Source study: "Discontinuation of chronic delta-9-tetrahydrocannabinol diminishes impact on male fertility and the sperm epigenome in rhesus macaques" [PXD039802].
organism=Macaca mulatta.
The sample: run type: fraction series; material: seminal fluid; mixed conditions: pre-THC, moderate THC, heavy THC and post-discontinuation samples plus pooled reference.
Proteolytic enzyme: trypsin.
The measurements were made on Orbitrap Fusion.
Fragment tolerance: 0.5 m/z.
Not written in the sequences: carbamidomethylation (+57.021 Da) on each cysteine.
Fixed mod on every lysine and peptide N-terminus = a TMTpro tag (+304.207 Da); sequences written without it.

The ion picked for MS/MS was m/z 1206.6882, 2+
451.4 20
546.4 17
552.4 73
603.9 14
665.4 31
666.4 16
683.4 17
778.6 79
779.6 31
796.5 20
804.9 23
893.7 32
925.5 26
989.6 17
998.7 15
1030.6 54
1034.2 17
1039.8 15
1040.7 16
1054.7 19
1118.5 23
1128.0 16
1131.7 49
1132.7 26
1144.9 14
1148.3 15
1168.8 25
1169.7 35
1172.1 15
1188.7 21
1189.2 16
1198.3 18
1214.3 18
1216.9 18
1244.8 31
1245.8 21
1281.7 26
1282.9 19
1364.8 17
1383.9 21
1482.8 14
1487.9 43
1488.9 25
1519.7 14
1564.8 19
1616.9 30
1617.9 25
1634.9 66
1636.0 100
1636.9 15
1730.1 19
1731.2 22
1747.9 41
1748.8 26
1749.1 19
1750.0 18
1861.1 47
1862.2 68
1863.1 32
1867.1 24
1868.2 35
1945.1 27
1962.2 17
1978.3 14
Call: LQHLENELTHDIITK
How sure: 99%
Chemical formula: C95[13C]14H180N24[15N]4O32
Calculated mass: 2411.3670 Da
Matched intensity: 62%
Identified fragments: 451.4 = y1, 552.4 = y2, 778.6 = y4, 893.7 = y5, 1030.6 = y6, 1131.7 = y7, 1244.8 = y8, 1487.9 = y10, 1730.1 = y12, 1867.1 = y13, 546.4 = b2, 683.4 = b3, 796.5 = b4, 925.5 = b5, 1039.8 = b6, 1168.8 = b7, 1281.7 = b8, 1634.9 = b11, 1747.9 = b12, 1861.1 = b13, 1962.2 = b14, 1364.8 = b9-18, 1945.1 = b14-17, 665.4 = y3 or b3-18, 1616.9 = y11 or b11-18, 779.6 = y4 iso1, 1132.7 = y7 iso1, 1245.8 = y8 iso1, 1282.9 = b8 iso1, 1488.9 = y10 iso1, 1731.2 = y12 iso1, 1748.8 = b12 iso1, 1862.2 = b13 iso1